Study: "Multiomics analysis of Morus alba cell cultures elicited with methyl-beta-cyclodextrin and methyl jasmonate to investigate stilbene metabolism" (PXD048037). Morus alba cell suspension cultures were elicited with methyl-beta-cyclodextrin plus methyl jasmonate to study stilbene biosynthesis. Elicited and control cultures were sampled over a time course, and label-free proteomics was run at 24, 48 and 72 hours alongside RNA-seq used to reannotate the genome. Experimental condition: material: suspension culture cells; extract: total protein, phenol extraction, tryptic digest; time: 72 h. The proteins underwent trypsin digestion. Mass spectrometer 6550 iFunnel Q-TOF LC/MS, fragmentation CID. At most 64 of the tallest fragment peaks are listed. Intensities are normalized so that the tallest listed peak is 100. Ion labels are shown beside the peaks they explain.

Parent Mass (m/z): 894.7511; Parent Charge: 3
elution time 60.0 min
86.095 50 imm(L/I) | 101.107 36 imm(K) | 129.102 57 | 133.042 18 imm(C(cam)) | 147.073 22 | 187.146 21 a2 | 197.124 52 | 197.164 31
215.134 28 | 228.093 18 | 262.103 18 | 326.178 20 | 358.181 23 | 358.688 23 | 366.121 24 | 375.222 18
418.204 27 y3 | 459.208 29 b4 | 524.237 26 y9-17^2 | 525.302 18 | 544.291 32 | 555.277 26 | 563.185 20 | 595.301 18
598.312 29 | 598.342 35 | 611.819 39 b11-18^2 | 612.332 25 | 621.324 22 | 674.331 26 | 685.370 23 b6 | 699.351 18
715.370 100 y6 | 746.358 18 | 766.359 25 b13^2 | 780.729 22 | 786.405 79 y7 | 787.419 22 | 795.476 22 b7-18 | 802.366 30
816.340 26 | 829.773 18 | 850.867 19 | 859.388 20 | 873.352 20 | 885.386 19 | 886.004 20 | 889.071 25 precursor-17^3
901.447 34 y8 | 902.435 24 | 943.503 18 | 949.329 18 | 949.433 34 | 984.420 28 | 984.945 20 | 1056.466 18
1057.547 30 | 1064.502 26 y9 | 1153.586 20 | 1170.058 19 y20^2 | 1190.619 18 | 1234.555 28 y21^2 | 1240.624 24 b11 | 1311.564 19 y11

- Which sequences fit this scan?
  LTEDILKENPSMC(+57.02)SYDAPSINER - very high, 99%

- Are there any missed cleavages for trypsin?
  After K7; 1 in total.

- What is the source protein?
  Stilbene synthase 4 (STS4, A0A1B2LQU7, Morus notabilis), residues 78 to 100.